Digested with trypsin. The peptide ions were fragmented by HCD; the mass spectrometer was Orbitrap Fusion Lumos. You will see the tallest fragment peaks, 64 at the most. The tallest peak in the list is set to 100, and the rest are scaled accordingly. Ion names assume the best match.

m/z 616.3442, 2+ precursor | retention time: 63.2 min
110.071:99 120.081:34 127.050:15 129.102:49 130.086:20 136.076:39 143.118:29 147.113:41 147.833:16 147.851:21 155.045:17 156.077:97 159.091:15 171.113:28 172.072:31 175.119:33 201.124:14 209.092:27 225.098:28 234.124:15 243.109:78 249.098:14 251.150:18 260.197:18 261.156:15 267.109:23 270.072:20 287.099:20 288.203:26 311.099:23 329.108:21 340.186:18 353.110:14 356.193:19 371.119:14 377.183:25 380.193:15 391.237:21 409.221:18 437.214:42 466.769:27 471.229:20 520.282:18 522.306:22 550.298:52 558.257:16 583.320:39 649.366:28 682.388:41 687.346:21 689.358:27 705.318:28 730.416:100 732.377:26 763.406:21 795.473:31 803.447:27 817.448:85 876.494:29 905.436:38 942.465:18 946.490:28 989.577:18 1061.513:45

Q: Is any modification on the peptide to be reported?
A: Negative.

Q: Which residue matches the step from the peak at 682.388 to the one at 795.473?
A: The gap equals 113.085 and corresponds to leucine or isoleucine (L/I), which has a residue mass of 113.084.

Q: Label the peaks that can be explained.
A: {"110.071": "immonium H", "143.118": "a_2", "156.077": "y_1", "171.113": "b_2", "225.098": "y_2-H2O", "243.109": "y_2", "356.193": "y_3", "380.193": "EHL internal", "409.221": "a_4", "437.214": "b_4", "466.769": "y_9++", "522.306": "a_5", "550.298": "b_5", "583.320": "y_6", "649.366": "b_6", "682.388": "y_7", "763.406": "b_8", "795.473": "y_8", "876.494": "b_9", "989.577": "b_10"}

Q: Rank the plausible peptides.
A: AVEHLVGGLLSH
P(correct): 99%

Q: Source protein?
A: Biogenesis of lysosome-related organelles complex 1 subunit 6 (Bloc1s6, Q9R0C0), residues 48 to 59.